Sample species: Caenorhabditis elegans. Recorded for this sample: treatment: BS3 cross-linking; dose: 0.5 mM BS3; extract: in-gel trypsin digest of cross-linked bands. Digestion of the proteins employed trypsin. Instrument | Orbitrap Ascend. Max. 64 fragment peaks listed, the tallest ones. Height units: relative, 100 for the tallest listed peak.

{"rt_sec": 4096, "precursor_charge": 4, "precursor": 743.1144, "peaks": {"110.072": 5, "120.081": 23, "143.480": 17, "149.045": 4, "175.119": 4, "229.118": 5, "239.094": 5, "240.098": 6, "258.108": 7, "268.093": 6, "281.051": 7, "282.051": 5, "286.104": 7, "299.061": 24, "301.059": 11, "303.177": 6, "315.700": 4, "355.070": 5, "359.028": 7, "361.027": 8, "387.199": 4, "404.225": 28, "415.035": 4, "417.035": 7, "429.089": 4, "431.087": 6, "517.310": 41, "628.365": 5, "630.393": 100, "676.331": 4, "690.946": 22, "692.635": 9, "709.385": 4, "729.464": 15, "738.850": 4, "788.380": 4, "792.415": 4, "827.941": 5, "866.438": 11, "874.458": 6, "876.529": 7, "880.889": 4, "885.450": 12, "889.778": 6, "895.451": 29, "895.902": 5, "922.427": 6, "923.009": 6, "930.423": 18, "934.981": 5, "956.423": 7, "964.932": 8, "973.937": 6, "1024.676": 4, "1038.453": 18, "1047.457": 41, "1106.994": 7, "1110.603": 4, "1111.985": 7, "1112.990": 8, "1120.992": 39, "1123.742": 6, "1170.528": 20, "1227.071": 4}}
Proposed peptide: [Acetyl]-NESGEDHSVDVELVHAVSM[Oxidation]FVILTQR, probable, 85%; else another sequence or form, unlikely, 15%
Modified residues: acetylation on the N-terminus and oxidation on M19; Chemical formula: C127H201N35O45S; Calculated mass: 2968.4237 Da; Mass error: +1.6 ppm; Cleavages seen: 13 of 25; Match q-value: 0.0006; Protein match: Condensin complex subunit 1 (dpy-28, Q9U2M1); Protein's organism: Caenorhabditis elegans; Neutral mass: 2968.428 Da; Order not shown by the fragments: N1-E2, G4-V14, H15-A16
Ions assigned: 175.12 y1+; 303.18 y2+; 404.23 y3+; 517.31 y4+; 630.39 y5+; 315.70 y5++; 729.46 y6+; 876.53 y7+; 1110.60 y9+; 709.39 y12++; 866.44 y23+++; 895.45 y24+++; 286.10 b2+; 880.89 b16++; 930.42 b17++; 973.94 b18++; 1047.46 b19++; 1120.99 b20++; 1170.53 b21++; 1227.07 b22++; 387.20 y3-NH3+; 268.09 b2-H2O+; 964.93 b18-H2O++; 1038.45 b19-H2O++; 1111.99 b20-H2O++; 258.11 a2+; 738.85 precursor-NH3++++; 229.12 internal VE; 110.07 imm(H); 120.08 imm(F)